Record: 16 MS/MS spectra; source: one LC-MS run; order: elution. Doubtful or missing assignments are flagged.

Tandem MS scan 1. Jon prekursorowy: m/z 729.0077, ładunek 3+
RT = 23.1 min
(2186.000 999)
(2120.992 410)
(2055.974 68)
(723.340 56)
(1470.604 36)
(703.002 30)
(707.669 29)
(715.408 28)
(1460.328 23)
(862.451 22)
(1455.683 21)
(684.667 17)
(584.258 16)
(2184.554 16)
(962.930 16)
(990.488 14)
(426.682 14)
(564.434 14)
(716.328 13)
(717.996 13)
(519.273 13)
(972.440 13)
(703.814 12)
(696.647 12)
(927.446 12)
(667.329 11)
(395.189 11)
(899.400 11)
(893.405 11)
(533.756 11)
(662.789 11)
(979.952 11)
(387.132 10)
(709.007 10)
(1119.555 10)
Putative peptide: GRM[Dioxidation]SMKEVDEQM[Oxidation]LNVQNK 20% / GRMSM[Dioxidation]KEVDEQM[Oxidation]LNVQNK 15%
Peaks accounted for, assuming the first: 426.682 [b7 2+]; 667.329 [y11 2+]; 715.408 [y6]; 723.340 [b6]; 862.451 [y7]; 962.930 [b16 2+]; 990.488 [y8]; 1119.555 [y9]; 1470.604 [b12]

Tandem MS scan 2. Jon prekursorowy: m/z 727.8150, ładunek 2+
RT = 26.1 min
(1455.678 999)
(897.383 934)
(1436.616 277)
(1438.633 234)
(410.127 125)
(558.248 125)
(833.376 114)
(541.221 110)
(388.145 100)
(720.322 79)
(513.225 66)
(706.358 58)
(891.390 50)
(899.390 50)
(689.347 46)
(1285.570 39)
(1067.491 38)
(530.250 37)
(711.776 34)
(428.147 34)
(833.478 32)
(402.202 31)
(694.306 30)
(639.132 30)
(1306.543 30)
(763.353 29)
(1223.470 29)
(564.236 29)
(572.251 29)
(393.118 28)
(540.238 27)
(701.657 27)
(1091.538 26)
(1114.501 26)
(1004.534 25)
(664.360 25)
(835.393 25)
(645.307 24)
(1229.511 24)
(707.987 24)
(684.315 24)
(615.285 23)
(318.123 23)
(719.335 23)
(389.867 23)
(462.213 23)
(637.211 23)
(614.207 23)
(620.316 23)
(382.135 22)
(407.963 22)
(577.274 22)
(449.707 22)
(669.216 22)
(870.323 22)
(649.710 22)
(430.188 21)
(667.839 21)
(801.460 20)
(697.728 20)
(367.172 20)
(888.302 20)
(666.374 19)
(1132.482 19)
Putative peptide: QGDSGIP[Oxidation]GYGQM[Oxidation]GR 25%
Peaks accounted for: 388.145 [b4]; 428.147 [b5-NH3]; 540.238 [b6-H2O]; 541.221 [b6-NH3]; 558.248 [b6]; 891.390 [b9]; 897.383 [y8]; 1067.491 [y10]

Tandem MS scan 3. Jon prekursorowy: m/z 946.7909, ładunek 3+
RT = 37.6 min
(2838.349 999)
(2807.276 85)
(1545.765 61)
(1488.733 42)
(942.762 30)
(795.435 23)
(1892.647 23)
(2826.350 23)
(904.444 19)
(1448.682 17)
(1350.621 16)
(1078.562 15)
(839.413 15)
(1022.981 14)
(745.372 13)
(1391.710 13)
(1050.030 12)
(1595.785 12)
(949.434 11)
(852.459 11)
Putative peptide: GAP[Oxidation]GEKGEGGPP[Oxidation]GVAGPP[Oxidation]GGSGPAGPP[Oxidation]GPQGVK 30%
Peaks accounted for: 795.435 [y8]; 852.459 [y9]; 949.434 [b23-H2O 2+]; 1350.621 [b16]; 1391.710 [y16]; 1488.733 [y17]; 1545.765 [y18]; 2838.349 [parent]

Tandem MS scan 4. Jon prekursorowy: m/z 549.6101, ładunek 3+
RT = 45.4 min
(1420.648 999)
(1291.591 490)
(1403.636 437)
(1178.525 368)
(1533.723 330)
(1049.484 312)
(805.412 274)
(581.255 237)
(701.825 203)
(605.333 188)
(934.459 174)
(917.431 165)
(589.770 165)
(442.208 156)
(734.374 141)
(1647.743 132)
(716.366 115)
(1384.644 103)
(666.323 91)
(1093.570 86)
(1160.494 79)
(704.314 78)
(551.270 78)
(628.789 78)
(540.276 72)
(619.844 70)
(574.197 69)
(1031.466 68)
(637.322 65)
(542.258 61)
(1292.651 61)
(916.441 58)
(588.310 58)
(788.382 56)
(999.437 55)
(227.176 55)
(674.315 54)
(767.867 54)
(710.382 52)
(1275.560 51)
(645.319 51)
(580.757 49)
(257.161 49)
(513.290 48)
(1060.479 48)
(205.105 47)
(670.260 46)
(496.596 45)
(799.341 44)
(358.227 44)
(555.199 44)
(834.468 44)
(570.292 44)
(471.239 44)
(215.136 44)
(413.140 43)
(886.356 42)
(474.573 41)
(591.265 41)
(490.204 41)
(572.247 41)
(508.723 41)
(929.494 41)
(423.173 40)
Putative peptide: IIEIEDEAEKW[Oxidation]QK 75%
Peaks accounted for: 227.176 [b2]; 257.161 [y2-H2O]; 580.757 [y9-H2O 2+]; 581.255 [y9-NH3 2+]; 588.310 [y4-NH3]; 589.770 [y9 2+]; 605.333 [y4]; 701.825 [y11-H2O 2+]; 716.366 [y5-H2O]; 734.374 [y5]; 788.382 [y6-NH3]; 805.412 [y6]; 916.441 [y7-H2O]; 917.431 [y7-NH3]; 934.459 [y7]; 1031.466 [y8-H2O]; 1049.484 [y8]; 1160.494 [y9-H2O]; 1178.525 [y9]; 1291.591 [y10]; 1403.636 [y11-NH3]; 1420.648 [y11]; 1533.723 [y12]

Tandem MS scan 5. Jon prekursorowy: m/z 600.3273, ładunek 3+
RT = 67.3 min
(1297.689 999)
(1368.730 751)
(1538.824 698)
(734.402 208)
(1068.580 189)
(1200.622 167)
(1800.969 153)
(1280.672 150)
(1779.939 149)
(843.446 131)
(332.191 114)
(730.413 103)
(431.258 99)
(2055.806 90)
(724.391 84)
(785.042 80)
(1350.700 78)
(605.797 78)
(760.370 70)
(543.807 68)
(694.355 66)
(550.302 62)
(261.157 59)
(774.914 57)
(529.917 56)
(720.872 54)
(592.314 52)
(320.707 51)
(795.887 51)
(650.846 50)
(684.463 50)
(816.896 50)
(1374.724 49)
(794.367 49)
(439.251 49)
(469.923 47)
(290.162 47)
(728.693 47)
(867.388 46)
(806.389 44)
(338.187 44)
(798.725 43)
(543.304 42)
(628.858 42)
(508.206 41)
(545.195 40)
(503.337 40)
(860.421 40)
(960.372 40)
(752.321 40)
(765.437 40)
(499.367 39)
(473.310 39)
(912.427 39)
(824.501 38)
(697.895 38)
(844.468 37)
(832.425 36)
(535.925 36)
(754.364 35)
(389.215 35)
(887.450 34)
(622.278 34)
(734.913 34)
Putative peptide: LFAVAPN[Deamidated]QNLKEQGLR 98%
Peaks accounted for: 261.157 [b2]; 332.191 [b3]; 389.215 [FAVA internal]; 431.258 [b4]; 543.304 [y9 2+]; 592.314 [y10-NH3 2+]; 730.413 [y6]; 734.402 [y13 2+]; 843.446 [y15 2+]; 1068.580 [y9-NH3]; 1200.622 [y10]; 1280.672 [y11-NH3]; 1297.689 [y11]; 1350.700 [y12-H2O]; 1368.730 [y12]; 1538.824 [y14]

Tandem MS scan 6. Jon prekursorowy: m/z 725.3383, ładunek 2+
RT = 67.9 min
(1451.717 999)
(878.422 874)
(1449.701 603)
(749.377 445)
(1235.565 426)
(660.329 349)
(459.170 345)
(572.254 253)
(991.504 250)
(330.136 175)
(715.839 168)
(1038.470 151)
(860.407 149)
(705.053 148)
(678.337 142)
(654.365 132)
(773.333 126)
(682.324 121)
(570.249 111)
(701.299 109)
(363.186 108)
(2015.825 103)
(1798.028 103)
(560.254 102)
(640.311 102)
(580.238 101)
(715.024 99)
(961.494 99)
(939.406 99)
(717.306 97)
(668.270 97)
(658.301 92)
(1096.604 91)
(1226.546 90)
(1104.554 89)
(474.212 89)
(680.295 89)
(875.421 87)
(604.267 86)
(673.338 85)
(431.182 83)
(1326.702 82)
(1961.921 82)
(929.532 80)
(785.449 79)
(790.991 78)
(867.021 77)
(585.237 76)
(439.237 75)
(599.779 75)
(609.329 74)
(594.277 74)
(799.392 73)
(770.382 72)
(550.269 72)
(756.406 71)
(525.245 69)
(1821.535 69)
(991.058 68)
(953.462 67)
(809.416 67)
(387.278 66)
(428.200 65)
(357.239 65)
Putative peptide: DVDEIEAW[Oxidation]ISEK 75%
Peaks accounted for: 363.186 [y3]; 459.170 [b4]; 572.254 [b5]; 660.329 [y5-H2O]; 678.337 [y5]; 701.299 [b6]; 749.377 [y6]; 860.407 [y7-H2O]; 878.422 [y7]; 991.504 [y8]; 1235.565 [y10]

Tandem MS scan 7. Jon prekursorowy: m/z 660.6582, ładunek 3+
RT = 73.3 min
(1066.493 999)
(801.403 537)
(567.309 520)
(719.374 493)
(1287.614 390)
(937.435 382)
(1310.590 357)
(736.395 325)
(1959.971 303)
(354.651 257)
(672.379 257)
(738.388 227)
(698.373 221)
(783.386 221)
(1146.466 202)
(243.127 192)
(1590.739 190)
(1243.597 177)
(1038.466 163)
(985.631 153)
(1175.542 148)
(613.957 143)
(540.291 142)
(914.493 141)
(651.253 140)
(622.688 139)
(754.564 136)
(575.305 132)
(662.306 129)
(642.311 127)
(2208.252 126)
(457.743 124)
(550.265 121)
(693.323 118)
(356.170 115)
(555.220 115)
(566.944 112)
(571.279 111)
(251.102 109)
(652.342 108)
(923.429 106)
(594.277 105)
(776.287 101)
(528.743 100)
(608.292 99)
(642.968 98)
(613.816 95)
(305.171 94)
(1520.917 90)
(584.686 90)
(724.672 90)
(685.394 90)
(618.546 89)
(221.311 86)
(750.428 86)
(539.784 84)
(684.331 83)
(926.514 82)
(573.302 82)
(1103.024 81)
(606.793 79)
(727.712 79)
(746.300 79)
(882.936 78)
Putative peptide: KGFSEGLW[Dioxidation]EIENNPTVK 40%
Peaks accounted for: 457.743 [y8 2+]; 672.379 [y6]; 719.374 [b7]; 783.386 [y7-H2O]; 801.403 [y7]; 914.493 [y8]; 937.435 [b8]; 1066.493 [b9]; 1243.597 [y10-H2O]

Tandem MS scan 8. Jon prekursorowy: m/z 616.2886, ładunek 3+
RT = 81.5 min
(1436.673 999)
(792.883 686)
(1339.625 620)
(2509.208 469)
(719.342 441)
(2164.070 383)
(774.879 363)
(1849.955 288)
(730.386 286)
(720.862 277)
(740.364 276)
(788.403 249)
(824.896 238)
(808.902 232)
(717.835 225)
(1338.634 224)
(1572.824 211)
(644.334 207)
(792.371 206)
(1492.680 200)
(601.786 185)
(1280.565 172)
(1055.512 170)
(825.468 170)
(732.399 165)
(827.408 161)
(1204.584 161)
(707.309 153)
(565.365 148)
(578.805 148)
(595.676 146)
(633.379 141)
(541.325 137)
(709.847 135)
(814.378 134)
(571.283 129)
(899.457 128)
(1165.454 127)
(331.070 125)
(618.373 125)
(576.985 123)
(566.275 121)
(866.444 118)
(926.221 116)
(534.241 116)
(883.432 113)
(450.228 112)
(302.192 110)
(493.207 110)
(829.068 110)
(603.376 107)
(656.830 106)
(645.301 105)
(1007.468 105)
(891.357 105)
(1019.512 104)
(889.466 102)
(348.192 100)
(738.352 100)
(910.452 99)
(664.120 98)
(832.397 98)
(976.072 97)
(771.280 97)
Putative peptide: no reliable match

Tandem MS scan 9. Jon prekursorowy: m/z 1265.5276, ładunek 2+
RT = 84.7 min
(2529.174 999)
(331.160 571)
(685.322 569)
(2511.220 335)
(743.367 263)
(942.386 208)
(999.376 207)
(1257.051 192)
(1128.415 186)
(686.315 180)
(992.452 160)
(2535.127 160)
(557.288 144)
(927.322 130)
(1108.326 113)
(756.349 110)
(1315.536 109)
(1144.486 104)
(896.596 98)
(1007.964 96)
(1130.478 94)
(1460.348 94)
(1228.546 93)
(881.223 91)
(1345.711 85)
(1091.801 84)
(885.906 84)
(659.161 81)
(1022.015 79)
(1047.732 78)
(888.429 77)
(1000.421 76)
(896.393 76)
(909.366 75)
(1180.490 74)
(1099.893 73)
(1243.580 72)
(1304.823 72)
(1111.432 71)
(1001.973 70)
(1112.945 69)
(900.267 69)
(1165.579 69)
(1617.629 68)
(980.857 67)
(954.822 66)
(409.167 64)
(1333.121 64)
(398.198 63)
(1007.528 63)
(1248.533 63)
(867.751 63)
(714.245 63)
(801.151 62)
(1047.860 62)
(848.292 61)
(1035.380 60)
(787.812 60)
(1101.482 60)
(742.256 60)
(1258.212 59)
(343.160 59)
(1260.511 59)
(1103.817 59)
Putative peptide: DNLTLWTADN[Deamidated]AGEEGGEAPQEPQS 20% / DNLTLWTADNAGEEGGEAPQEPQS at M+1 5%
Peaks accounted for, assuming the first: 331.160 [y3]; 343.160 [b3]; 557.288 [b5]; 743.367 [b6]; 756.349 [y7]

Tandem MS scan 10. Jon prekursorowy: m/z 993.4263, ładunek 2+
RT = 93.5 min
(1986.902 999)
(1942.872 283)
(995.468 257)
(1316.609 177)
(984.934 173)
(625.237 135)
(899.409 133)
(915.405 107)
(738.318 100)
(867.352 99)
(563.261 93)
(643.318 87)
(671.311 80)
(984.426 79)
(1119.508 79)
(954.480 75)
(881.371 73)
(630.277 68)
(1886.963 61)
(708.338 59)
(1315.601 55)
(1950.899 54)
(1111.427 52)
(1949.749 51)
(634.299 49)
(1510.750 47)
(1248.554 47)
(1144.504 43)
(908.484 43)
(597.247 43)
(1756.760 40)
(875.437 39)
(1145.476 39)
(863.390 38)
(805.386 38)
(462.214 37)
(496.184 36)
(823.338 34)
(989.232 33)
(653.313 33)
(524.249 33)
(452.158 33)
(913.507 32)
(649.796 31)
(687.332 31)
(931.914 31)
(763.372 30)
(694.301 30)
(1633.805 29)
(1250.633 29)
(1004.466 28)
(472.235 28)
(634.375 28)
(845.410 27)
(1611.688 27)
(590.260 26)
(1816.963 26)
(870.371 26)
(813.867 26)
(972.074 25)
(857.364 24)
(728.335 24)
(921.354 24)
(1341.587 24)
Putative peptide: TQLEELEDELQATEDAK + an aluminium ion in place of three protons (+23.958 Da) (site open) 90%
Peaks accounted for: 462.214 [y4]; 472.235 [b4]; 563.261 [y5]; 625.237 [b5]; 634.299 [y6]; 738.318 [b6]; 867.352 [b7]; 870.371 [y15-NH3 2+]; 875.437 [y8]; 984.426 [parent-H2O 2+]; 984.934 [parent-H2O 2+ isotope]; 1111.427 [b9]; 1119.508 [y10]; 1248.554 [y11]; 1756.760 [y15]

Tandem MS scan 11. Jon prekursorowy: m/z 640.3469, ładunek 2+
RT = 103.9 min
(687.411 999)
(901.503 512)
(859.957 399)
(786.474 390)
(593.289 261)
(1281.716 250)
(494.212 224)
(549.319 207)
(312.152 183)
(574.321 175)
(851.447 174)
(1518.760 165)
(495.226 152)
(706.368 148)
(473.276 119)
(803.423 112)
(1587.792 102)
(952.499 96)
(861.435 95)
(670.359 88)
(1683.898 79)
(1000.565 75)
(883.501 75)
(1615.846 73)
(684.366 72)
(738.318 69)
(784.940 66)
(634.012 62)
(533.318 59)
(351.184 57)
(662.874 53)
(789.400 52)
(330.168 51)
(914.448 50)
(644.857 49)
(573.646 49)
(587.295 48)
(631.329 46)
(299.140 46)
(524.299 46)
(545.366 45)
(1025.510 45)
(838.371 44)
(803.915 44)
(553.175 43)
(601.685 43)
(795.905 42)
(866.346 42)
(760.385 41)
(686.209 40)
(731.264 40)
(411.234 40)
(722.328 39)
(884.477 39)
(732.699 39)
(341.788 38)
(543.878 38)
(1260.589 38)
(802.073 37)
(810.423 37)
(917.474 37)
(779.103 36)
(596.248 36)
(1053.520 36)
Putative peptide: no confident match

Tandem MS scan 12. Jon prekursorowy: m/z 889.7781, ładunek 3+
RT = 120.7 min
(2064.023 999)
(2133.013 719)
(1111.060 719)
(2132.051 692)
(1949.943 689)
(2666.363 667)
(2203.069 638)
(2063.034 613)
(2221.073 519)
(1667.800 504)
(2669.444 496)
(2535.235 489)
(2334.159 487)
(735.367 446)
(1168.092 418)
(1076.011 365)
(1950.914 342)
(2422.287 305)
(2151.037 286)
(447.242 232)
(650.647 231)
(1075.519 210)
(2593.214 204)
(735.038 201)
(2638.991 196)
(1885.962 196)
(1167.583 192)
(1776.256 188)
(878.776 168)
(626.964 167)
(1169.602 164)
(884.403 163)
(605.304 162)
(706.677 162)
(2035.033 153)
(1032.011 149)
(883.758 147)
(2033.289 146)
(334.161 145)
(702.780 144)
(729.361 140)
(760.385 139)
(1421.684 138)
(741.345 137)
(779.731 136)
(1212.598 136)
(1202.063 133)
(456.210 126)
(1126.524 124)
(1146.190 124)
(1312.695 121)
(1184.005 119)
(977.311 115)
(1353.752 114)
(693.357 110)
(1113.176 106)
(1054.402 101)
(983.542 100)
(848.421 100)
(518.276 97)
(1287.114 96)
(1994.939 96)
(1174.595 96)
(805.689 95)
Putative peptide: KVADALTNAVAHVDDM[Oxidation]PNALSALSDL 85%
Peaks accounted for: 334.161 [y3]; 447.242 [y4]; 518.276 [y5]; 605.304 [y6]; 883.758 [parent-H2O 3+]; 983.542 [b10]; 1032.011 [b20 2+]; 1075.519 [b21 2+]; 1111.060 [b22 2+]; 1167.583 [b23 2+]; 1168.092 [b23 2+ isotope]; 1174.595 [b12-NH3]; 1667.800 [b16]; 1949.943 [b19]; 1950.914 [y19-H2O]; 2063.034 [b20]; 2064.023 [b20 isotope]; 2132.051 [b21-H2O]; 2133.013 [b21-NH3]; 2203.069 [b22-H2O]; 2221.073 [b22]; 2334.159 [b23]

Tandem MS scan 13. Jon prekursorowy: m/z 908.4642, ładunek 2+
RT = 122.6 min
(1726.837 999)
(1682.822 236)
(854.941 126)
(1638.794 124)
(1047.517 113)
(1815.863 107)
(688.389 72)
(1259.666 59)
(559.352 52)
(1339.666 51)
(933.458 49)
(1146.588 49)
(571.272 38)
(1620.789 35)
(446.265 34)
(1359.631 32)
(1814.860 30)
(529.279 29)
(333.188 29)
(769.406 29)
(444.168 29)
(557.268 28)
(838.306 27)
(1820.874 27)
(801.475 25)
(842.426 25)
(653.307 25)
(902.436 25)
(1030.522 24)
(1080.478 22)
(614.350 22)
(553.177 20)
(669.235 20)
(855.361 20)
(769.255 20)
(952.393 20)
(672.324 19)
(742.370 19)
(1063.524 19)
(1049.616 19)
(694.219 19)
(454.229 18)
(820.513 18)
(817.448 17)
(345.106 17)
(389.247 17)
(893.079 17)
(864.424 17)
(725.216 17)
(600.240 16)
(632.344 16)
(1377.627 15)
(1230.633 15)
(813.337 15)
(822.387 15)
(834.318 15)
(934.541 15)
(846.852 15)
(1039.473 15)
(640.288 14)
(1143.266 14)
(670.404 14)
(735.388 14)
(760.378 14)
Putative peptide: VNDDIIVNW[Oxidation]VNETLR 40%
Peaks accounted for: 389.247 [y3]; 444.168 [b4]; 632.344 [y5]; 653.307 [b6-NH3]; 735.388 [y12-H2O 2+]; 769.406 [b7]; 1047.517 [y8]; 1146.588 [y9]; 1259.666 [y10]

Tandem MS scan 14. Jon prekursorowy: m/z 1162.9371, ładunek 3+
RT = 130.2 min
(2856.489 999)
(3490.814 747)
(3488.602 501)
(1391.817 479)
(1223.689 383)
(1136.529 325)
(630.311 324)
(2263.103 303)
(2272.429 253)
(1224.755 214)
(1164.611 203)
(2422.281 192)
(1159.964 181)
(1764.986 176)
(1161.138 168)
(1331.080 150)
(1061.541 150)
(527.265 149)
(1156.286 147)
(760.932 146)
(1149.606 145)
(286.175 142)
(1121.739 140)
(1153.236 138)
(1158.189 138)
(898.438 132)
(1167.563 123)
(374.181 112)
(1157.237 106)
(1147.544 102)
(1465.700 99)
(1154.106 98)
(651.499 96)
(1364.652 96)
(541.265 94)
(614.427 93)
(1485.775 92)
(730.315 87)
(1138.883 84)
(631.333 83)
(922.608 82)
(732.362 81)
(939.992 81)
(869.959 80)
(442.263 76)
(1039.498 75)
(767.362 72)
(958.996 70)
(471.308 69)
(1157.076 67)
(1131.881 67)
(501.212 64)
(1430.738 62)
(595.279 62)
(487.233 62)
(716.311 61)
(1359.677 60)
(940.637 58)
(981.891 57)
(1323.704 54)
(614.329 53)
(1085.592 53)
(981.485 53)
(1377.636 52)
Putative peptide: ASNPFLPGGGPATGPSVTNPFQPAPPATLTLNQLR at M+1 25% / ASNPFLPGGGPATGPSVTN[Deamidated]PFQPAPPATLTLNQLR 20% / ASNPFLPGGGPATGPSVTNPFQ[Deamidated]PAPPATLTLNQLR 10%
Peaks accounted for, assuming the first: 286.175 [ATL internal]; 442.263 [LTLN internal]; 767.362 [b8-NH3]; 898.438 [b10]; 1167.563 [b13]; 1223.689 [y11]; 1391.817 [y13]; 2263.103 [b24]; 2856.489 [y29]

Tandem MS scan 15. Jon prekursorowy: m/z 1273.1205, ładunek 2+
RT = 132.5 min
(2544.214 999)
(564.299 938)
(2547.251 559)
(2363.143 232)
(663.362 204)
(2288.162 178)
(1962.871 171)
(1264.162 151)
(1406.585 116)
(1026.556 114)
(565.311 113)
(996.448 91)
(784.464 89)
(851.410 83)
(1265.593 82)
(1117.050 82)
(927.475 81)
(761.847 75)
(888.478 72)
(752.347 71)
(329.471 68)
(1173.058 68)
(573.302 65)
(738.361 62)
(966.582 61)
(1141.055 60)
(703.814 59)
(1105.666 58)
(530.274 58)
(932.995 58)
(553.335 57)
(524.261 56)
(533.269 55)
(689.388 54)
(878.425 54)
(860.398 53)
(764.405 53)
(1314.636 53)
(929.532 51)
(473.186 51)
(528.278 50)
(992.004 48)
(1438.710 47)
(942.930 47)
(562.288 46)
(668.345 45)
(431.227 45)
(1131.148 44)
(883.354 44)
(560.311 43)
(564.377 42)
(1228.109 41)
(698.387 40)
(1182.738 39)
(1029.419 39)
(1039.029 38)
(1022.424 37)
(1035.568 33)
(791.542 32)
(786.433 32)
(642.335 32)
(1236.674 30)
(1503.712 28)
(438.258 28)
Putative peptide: NEDEDSPNKLYTLVTYVPVTTF 65%
Peaks accounted for: 564.299 [y5]; 663.362 [y6]; 703.814 [b12 2+]; 851.410 [b15-H2O 2+]; 860.398 [b15 2+]; 927.475 [y8]; 1026.556 [y9]; 1029.419 [b9]; 1406.585 [b12]; 2363.143 [b21-NH3]

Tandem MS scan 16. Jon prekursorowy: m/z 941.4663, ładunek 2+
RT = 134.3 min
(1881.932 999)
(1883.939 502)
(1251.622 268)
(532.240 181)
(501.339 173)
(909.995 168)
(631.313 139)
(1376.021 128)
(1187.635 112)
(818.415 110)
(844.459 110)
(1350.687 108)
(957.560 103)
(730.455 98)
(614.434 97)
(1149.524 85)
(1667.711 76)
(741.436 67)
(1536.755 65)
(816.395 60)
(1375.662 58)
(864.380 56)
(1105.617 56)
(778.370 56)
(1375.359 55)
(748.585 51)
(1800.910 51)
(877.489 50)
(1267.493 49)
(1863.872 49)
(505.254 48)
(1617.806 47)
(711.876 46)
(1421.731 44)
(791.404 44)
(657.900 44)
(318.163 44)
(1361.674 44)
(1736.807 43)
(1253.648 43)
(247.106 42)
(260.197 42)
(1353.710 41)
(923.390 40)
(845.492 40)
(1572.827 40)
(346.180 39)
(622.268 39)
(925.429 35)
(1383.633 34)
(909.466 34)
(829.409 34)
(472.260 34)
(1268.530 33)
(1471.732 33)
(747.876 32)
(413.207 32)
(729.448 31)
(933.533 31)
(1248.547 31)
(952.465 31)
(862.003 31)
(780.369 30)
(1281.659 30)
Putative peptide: M[Oxidation]VVDAVMM[Dioxidation]LDDLLQLK 65% / M[Oxidation]VVDAVM[Dioxidation]MLDDLLQLK 25%
Peaks accounted for, assuming the first: 260.197 [y2]; 346.180 [b3]; 501.339 [y4]; 532.240 [b5]; 614.434 [y5]; 631.313 [b6]; 729.448 [y6]; 818.415 [y14 2+]; 909.466 [parent-CH4SO 2+]; 957.560 [y8]; 1251.622 [y10]; 1268.530 [b11]; 1350.687 [y11]; 1421.731 [y12]; 1536.755 [y13]; 1617.806 [y14-H2O]; 1881.932 [parent]

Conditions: organism=Homo sapiens. Conditions of this sample: material: esophageal biopsy. Peptides were produced with trypsin as the protease. The instrument used was timsTOF Pro 2.